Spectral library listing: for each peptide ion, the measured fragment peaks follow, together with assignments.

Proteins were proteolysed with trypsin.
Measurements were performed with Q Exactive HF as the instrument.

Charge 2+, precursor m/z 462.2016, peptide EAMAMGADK
359.027, 999
104.053, 698 <immonium M>
86.097, 515
129.102, 473 <y1-H2O>
390.197, 416 <y4>
314.116, 407 <b3-H2O>
592.275, 375 <y6>
521.239, 348 <y5>
429.087, 331
147.113, 286 <y1>
84.081, 285 <immonium K-NH3>
72.081, 279
120.081, 275
262.139, 250 <y2>
136.076, 240
173.092, 217 <a2>
110.071, 210
183.076, 189 <b2-H2O>
70.066, 188
155.081, 187
102.055, 186 <a1>
84.045, 156 <immonium E-H2O>
91.058, 143
175.090, 142
130.087, 138 <y1-NH3>
200.103, 131
385.151, 128 <b4-H2O>
201.087, 125 <b2>
177.103, 121
167.056, 110
89.072, 109
175.119, 105
203.085, 95
115.087, 81
341.018, 78
723.315, 77 <y7>
143.081, 74
260.106, 72 <internal AMG>
149.045, 72
333.177, 71 <y3>
143.118, 70
212.024, 70
101.071, 69
375.132, 69 <internal MGAD>
74.061, 68
73.047, 63
138.054, 57
126.055, 39
127.086, 36
178.053, 36
244.130, 36 <y2-H2O>
218.150, 36
160.043, 34
88.040, 32 <immonium D>
215.137, 32
226.118, 31
244.091, 31 <internal GAD>
376.722, 30
129.066, 29
308.172, 29
205.098, 29
233.164, 28
157.134, 28
360.026, 27
Certainty: 99%

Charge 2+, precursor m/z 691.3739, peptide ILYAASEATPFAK
136.075, 999 <immonium Y>
199.180, 766 <a2>
235.107, 736
462.270, 716 <y4>
227.175, 568 <b2>
207.112, 542
1040.481, 440
129.102, 408 <y1-H2O>
921.466, 396 <y9>
171.149, 373
147.112, 328 <y1>
210.025, 326
850.427, 319 <y8>
348.190, 312 <y3-NH3>
992.497, 296 <y10>
120.081, 291 <immonium F>
1155.562, 268 <y11>
679.351, 264
201.105, 255
175.119, 244
1171.517, 232
101.071, 220
810.389, 215
939.435, 204
456.318, 201
310.176, 200
477.231, 199
159.091, 197
634.356, 169 <y6>
153.101, 166
110.071, 164
211.144, 164
362.202, 162
390.240, 161 <b3>
218.059, 148
935.415, 148
229.099, 148
242.078, 147
634.787, 145
183.149, 144
130.086, 142 <y1-NH3>
937.444, 132
563.316, 131 <y5>
218.149, 126 <y2>
185.164, 125
249.159, 122
543.348, 122
1182.542, 120
625.784, 119
201.032, 118
618.264, 112
277.154, 111
171.112, 107
127.050, 107
1034.472, 105
874.372, 105
542.260, 105
199.143, 98
217.135, 98
720.326, 96
1163.472, 94
104.053, 92
133.043, 89
885.419, 89
Certainty: 99%